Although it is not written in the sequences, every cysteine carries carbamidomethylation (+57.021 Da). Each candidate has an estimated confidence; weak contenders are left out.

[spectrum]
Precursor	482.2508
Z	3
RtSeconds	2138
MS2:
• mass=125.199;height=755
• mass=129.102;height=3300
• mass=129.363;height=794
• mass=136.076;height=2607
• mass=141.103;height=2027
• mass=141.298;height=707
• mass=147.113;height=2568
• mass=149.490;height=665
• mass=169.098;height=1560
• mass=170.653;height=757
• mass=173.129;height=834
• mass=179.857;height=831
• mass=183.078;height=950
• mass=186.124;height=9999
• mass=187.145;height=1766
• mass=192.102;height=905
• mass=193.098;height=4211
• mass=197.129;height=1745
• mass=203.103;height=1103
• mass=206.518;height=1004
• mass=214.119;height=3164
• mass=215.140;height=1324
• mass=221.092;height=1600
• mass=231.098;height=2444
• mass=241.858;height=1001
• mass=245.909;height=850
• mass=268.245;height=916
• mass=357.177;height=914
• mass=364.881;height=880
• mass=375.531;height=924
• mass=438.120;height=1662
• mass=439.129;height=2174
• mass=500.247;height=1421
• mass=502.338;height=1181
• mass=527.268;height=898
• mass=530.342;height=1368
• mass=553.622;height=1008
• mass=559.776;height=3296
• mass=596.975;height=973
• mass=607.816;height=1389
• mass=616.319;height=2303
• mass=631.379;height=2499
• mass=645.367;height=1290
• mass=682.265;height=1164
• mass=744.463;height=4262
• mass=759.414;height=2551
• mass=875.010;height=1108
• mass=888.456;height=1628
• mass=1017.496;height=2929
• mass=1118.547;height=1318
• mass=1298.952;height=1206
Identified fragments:
  147.11 y1
  530.34 y4
  645.37 y5
  759.41 y6
  888.46 y7
  1017.50 y8
  1118.55 y9
  559.78 y9++
  616.32 y10++
  214.12 b2
  129.10 y1-H2O
  500.25 y8-H2O++
  186.12 a2
Proposed sequence: NVLTEENDNLRK (very high)
Mods: none
Calculated mass: 1443.7318 Da
Precursor error: -0.8 ppm
Explained intensity: 41%
Cleavages seen: 8 of 11
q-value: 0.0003

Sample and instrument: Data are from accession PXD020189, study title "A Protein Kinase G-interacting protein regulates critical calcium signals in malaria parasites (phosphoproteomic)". The specimen is from Plasmodium berghei ANKA. Conditions of this sample: strain: ANKA. Proteolysis: trypsin. The instrument used was Orbitrap Fusion Lumos.